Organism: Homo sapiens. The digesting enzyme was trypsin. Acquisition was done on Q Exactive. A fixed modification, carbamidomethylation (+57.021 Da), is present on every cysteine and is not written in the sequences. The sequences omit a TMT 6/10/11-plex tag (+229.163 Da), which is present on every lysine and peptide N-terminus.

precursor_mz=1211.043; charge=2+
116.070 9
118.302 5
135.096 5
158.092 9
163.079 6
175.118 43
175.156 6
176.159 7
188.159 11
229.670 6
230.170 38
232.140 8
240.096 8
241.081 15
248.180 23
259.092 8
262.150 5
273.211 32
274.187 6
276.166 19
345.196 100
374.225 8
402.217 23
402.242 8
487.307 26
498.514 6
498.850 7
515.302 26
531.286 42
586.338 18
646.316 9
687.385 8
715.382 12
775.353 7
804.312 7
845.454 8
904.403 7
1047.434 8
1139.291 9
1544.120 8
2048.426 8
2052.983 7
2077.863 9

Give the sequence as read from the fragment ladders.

Neutral precursor mass: 2420.071 Da, from m/z 1211.043 at charge 2+.

The y series is read from the C-terminus and starts from water plus a proton (19.018):
y1 175.118: +156.100 = R
y2 274.187: +99.069 = V
y3 402.242: +128.055 = Q
y4 531.286: +129.044 = E
y5 646.316: +115.030 = D
y6 775.353: +129.037 = E
y7 904.403: +129.050 = E
What remains between the final y ion and the whole peptide (MH+)? 1516.68 = a gap, not read here

b-ion ladder, read starting at the N-terminus, from a single proton (1.007):
b1 345.196: +344.189 = perhaps D, after taking off the terminal +229.16
b2 402.217: +57.021 = G
b3 515.302: +113.085 = L/I
b4 586.338: +71.036 = A
b5 715.382: +129.044 = E

Joining the ladders at b 715.382 and y 904.403: 802.30 = a gap, not read here

Sequence with mass gaps: {344.189}GLAE{802.30}EEDEQVR. Read L as L or I.

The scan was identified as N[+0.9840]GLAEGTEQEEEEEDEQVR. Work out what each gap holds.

344.189 = [+229.1629]-N[+0.9840] (calculated 344.190)
802.30 = GTEQEEE (calculated 802.298)
Its calculated mass is 2420.067 Da, and the precursor gives 2420.071.

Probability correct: 99%
Fragment matches:
ion	m/z
y1-NH3	158.092
y1	175.118
cleaved tag	230.170
internal EE-H2O	241.081
internal EE	259.092
y2	274.187
b1	345.196
a2	374.225
b2	402.217
y3	402.242
a3	487.307
b3	515.302
y4	531.286
b4	586.338
y5	646.316
a5	687.385
b5	715.382
y6	775.353
y7	904.403